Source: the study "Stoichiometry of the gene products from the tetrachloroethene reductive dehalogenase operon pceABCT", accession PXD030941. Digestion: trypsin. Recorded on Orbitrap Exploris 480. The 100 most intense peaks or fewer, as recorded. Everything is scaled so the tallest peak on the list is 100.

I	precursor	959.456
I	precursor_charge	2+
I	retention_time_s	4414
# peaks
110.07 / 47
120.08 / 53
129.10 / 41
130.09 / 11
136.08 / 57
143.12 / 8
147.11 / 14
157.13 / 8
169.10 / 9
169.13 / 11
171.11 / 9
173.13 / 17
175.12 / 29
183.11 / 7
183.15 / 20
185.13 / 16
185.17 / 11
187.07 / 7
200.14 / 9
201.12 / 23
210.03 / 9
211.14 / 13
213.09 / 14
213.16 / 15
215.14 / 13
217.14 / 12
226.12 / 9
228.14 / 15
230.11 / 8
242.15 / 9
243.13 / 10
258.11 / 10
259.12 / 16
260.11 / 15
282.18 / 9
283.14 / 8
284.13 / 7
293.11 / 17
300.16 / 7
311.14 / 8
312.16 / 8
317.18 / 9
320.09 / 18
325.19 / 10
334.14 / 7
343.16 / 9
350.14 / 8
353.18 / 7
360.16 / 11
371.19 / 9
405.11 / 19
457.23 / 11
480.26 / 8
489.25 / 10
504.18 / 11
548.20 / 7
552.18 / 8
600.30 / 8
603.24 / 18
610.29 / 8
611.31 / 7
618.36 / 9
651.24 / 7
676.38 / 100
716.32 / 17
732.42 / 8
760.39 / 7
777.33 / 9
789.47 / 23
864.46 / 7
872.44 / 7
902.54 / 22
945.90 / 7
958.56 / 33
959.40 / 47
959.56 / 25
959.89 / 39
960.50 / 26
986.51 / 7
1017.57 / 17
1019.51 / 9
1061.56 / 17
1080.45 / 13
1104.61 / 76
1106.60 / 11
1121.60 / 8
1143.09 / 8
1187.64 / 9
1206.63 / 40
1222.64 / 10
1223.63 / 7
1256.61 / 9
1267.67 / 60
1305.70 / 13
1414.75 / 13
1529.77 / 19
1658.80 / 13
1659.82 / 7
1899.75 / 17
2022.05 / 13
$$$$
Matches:
1) VC(+57.02)EDFYSDLLPVSAFR | 99%
PTMs: carbamidomethylation on C2
Theoretical neutral mass: 1916.8979 Da
Cleavages seen: 11 of 15
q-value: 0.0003
Order not fixed by the main ion series: V1-C2, P11-V12, S13-F15
What each peak is: 175.12 is y1 +R; 480.26 is y4 +SAF; 676.38 is y6 +PV; 789.47 is y7 +L; 902.54 is y8 +L; 1017.57 is y9 +D; 1104.61 is y10 +S; 1267.67 is y11 +Y; 1414.75 is y12 +F; 1529.77 is y13 +D; 1658.80 is y14 +E; 260.11 is b2 +VC(+57.02); 504.18 is b4 +ED; 651.24 is b5 +F; 405.11 is C(+57.02)ED internal; 552.18 is C(+57.02)EDF internal; 120.08 is imm F; 136.08 is imm Y